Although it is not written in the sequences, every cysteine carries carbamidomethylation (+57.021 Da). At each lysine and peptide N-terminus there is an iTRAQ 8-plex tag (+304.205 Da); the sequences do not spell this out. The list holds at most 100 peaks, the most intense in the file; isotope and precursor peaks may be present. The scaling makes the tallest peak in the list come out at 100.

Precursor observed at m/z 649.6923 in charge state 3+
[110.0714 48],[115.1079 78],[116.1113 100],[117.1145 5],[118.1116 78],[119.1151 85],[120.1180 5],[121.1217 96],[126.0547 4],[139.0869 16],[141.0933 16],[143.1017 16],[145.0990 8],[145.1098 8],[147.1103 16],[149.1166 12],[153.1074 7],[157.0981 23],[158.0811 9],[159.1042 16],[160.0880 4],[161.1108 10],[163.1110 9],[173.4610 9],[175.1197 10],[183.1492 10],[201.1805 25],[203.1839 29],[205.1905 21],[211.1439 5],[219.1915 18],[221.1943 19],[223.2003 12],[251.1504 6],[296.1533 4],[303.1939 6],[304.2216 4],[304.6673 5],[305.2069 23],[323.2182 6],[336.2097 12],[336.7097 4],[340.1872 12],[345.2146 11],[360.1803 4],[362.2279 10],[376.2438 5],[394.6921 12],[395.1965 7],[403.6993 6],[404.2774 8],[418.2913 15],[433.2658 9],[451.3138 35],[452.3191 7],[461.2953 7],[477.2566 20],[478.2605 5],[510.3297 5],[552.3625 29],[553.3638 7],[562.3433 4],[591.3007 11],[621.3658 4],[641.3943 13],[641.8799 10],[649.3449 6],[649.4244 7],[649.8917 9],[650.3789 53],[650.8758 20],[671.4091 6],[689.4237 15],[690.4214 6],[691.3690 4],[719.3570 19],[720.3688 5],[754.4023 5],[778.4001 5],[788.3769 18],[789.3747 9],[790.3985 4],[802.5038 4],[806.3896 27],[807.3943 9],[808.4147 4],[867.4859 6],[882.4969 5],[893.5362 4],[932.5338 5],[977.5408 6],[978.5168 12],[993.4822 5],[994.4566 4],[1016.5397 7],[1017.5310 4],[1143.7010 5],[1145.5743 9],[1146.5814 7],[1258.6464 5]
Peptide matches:
#1 GDNQSPIELHTK [99%]
Mods: only the fixed ones; Formula: C70[13C]14H139N23[15N]2O27; Calculated mass: 1946.0683 Da; Mass error: -6.8 ppm; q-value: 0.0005; Observed mass: 1946.055 Da
Interpreted peaks: 110.0714: imm. H, 115.1079: reporter, 116.1113: reporter, 117.1145: reporter, 118.1116: reporter, 119.1151: reporter, 120.1180: reporter, 121.1217: reporter, 336.2097: y3-H2O²⁺, 336.7097: y3-H2O²⁺+i, 340.1872: int(PIE), 345.2146: y3²⁺, 362.2279: b1, 451.3138: y1, 452.3191: y1+i, 477.2566: b2, 478.2605: b2+i, 552.3625: y2, 553.3638: y2+i, 562.3433: y7-H2O²⁺, 591.3007: b3, 671.4091: y3-H2O, 689.4237: y3, 690.4214: y3+i, 691.3690: int(PIELHT), 719.3570: b4, 778.4001: a5, 788.3769: b5-H2O, 789.3747: b5-H2O+i, 802.5038: y4, 806.3896: b5, 807.3943: b5+i, 1016.5397: b7, 1145.5743: b8, 1146.5814: b8+i, 1258.6464: b9

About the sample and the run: The sample derives from Sus scrofa domesticus. Muscle lysed in SDS/urea buffer with PMSF, reduced with TCEP, alkylated with iodoacetamide, trypsin digested, iTRAQ 8-plex labelled, pooled and fractionated; nano-LC-MS/MS on an Orbitrap instrument. The digest was prepared with trypsin. Instrument: Orbitrap Fusion, HCD.